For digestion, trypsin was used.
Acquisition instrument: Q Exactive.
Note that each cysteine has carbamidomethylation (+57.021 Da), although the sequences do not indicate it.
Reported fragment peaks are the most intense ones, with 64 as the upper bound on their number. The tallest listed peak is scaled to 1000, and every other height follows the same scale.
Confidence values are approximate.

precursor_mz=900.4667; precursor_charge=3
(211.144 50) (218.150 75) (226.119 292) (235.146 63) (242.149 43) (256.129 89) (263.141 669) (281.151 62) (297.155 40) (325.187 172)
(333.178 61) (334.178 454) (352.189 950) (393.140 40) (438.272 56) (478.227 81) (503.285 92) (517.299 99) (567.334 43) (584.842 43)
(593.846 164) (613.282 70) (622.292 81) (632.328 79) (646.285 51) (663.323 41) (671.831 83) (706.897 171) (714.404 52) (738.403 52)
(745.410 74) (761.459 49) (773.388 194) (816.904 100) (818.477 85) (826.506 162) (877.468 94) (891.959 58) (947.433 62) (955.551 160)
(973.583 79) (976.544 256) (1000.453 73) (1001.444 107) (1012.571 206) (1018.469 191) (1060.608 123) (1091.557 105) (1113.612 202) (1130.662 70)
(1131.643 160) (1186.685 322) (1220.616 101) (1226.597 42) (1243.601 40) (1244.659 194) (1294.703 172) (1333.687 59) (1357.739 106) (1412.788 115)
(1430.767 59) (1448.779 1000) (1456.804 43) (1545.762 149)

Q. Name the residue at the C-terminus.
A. Lysine, written K.

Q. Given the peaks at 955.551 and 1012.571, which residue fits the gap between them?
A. The residue mass of glycine (G) is 57.021, which matches the gap of 57.020.

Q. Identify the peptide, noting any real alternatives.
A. QLMKEEGMAPQVIMTGPILEGLN(deam)AK
Assignment confidence: confident, 98%

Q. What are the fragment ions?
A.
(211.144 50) [?] (218.150 75) [y2] (226.119 292) [?] (235.146 63) [?] (242.149 43) [b2] (256.129 89) [internal TGP] (263.141 669) [?] (281.151 62) [?] (297.155 40) [internal APQ] (325.187 172) [internal PQV]
(333.178 61) [y3] (334.178 454) [?] (352.189 950) [?] (393.140 40) [?] (438.272 56) [internal PQVI] (478.227 81) [?] (503.285 92) [y5] (517.299 99) [?] (567.334 43) [?] (584.842 43) [?]
(593.846 164) [?] (613.282 70) [b11-18(2+)] (622.292 81) [b11(2+)] (632.328 79) [y6] (646.285 51) [?] (663.323 41) [b12-17(2+)] (671.831 83) [b12(2+)] (706.897 171) [?] (714.404 52) [?] (738.403 52) [?]
(745.410 74) [y7] (761.459 49) [?] (773.388 194) [?] (816.904 100) [?] (818.477 85) [?] (826.506 162) [?] (877.468 94) [?] (891.959 58) [?] (947.433 62) [b8] (955.551 160) [y9]
(973.583 79) [?] (976.544 256) [?] (1000.453 73) [b9-18] (1001.444 107) [b9-17] (1012.571 206) [y10] (1018.469 191) [b9] (1060.608 123) [?] (1091.557 105) [y21-17(2+)] (1113.612 202) [y11] (1130.662 70) [?]
(1131.643 160) [?] (1186.685 322) [?] (1220.616 101) [y23-18(2+)] (1226.597 42) [?] (1243.601 40) [b11] (1244.659 194) [y12] (1294.703 172) [?] (1333.687 59) [?] (1357.739 106) [y13] (1412.788 115) [?]
(1430.767 59) [?] (1448.779 1000) [?] (1456.804 43) [y14] (1545.762 149) [?]

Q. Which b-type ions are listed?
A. b2, b8, b9, b11 and b12.